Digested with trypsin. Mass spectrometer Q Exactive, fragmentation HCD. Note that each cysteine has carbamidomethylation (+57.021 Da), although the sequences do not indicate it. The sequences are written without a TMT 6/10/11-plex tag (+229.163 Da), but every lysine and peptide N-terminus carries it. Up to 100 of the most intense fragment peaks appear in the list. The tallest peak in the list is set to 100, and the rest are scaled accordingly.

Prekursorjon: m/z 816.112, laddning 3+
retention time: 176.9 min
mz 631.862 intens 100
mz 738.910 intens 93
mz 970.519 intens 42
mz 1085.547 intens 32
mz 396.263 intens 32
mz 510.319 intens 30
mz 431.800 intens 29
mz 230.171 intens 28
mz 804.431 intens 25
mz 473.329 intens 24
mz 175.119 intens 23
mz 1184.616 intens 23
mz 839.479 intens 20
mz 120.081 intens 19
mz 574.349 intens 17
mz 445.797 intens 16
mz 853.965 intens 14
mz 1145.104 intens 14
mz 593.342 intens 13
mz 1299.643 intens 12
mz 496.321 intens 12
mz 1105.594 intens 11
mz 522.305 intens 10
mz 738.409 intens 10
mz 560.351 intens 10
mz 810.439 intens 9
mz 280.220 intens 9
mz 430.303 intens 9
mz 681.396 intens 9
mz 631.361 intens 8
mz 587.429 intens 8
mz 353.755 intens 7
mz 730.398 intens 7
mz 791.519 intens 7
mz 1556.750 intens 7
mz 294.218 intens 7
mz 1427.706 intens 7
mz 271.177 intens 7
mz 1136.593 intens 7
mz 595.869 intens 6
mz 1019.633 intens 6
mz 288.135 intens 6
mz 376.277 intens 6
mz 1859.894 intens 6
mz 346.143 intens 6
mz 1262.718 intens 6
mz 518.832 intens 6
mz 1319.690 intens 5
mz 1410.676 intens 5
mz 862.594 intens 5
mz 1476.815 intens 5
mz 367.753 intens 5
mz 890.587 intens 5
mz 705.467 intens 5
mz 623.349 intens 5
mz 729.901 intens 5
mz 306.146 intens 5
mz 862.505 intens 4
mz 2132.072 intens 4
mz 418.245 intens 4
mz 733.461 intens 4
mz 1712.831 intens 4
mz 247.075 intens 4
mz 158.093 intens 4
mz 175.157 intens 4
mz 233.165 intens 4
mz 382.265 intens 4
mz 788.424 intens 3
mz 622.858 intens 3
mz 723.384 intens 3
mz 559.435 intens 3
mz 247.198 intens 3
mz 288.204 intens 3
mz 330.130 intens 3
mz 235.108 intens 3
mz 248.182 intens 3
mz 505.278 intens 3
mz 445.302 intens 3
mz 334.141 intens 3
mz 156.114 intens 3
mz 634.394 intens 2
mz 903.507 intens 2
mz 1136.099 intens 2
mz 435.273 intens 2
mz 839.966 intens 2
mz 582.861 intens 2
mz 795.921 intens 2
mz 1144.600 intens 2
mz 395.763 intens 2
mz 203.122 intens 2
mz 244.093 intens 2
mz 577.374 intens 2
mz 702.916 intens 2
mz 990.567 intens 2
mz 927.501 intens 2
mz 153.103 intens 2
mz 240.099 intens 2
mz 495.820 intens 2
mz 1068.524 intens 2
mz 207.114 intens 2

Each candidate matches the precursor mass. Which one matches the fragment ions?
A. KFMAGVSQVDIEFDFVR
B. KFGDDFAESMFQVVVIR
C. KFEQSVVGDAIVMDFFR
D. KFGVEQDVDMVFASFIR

D, KFGVEQDVDMVFASFIR.

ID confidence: almost certain
What each peak is: 631.862 is b7++; 738.910 is b9++; 970.519 is y8; 1085.547 is y9; 396.263 is b3++; 510.319 is b5++; 230.171 is cleaved tag; 804.431 is b10++; 175.119 is y1; 1184.616 is y10; 839.479 is y7; 120.081 is imm. F; 574.349 is b6++; 445.797 is b4++; 853.965 is b11++; 593.342 is y5; 1299.643 is y11; 522.305 is y4; 810.439 is precursor-NH3+++; 681.396 is b8++; 587.429 is b1; 730.398 is b9-NH3++; 791.519 is b3; 1556.750 is y13; 294.218 is b1++; 1427.706 is y12; 271.177 is y2-NH3; 1019.633 is b5; 288.135 is internal-FAS-H2O; 1859.894 is y16; 346.143 is internal-VDM; 1262.718 is b7; 1410.676 is y12-NH3; 862.594 is a4; 1476.815 is b9; 367.753 is b2++; 890.587 is b4; 623.349 is b7-NH3++; 729.901 is b9-H2O++; 306.146 is internal-FAS; 418.245 is y3-NH3; 1712.831 is y15; 247.075 is internal-DM; 158.093 is y1-NH3; 622.858 is b7-H2O++; 723.384 is y6-NH3; 559.435 is a1; 288.204 is y2; 330.130 is internal-DVD; 235.108 is internal-SF; 505.278 is y4-NH3; 435.273 is y3; 795.921 is b10-NH3++; 244.093 is internal-QD; 927.501 is b12++; 1068.524 is y9-NH3; 207.114 is internal-SF-CO